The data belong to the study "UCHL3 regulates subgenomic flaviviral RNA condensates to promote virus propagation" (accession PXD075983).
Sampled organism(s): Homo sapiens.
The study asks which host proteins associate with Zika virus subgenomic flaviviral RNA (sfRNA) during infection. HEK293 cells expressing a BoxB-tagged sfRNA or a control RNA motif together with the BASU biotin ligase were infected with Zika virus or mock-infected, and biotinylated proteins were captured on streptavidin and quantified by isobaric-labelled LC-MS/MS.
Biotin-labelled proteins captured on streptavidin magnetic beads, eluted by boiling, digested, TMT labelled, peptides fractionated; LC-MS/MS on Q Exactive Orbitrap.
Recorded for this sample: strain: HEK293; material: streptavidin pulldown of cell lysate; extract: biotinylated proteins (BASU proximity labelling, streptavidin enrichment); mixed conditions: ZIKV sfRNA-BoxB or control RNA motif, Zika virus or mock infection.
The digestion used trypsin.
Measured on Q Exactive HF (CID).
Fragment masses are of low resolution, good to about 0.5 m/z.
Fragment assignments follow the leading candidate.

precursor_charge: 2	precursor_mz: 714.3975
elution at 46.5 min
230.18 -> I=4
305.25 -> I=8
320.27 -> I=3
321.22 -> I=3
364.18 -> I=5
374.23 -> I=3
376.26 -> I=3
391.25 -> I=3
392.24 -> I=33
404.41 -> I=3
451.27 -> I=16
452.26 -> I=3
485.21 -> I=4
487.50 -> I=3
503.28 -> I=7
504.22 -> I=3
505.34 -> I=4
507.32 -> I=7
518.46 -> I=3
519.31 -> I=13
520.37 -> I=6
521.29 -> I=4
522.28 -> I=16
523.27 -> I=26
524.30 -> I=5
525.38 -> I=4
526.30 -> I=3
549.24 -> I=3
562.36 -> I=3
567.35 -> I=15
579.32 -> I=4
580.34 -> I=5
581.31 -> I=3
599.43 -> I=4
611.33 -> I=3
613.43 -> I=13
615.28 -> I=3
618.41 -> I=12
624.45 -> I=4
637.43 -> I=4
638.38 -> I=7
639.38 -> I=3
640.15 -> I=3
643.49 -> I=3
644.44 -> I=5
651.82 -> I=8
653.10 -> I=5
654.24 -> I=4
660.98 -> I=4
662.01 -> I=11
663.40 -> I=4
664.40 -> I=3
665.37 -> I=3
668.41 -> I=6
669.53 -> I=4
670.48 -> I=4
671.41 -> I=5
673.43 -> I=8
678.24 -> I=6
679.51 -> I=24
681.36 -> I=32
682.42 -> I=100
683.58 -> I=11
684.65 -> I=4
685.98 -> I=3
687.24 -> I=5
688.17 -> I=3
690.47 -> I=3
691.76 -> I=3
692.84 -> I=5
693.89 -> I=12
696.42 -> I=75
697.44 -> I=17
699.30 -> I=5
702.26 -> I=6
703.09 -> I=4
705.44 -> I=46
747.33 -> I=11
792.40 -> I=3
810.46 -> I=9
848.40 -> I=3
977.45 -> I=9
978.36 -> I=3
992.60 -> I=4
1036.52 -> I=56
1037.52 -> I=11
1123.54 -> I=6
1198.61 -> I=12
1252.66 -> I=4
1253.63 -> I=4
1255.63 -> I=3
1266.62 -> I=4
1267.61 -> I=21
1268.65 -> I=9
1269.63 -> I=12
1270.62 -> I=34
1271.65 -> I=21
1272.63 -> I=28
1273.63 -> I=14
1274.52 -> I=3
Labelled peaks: 451.27 [y1 +K[+304.2071]], 580.34 [y2 +E], 681.36 [y3 +T], 810.46 [y4 +E], 1036.52 [y6 +PE], 392.24 [b1 +[+304.2071]-S], 618.41 [b3 +PE], 747.33 [b4 +E], 848.40 [b5 +T], 977.45 [b6 +E], 562.36 [y2-H2O], 663.40 [y3-H2O], 792.40 [y4-H2O], 364.18 [a1], 705.44 [precursor-H2O 2+], 452.26 [y1 M+1], 978.36 [b6 M+1], 1037.52 [y6 M+1]
Peptide: [+304.2071]-SPEETEK[+304.2071]
Certainty: strong, 95%
Also possible: none found
Modified residues: a TMTpro tag on the N-terminus and a TMTpro tag on K7 | Formula: C49[13C]14H104N10[15N]4O22 | Explained intensity: 26% | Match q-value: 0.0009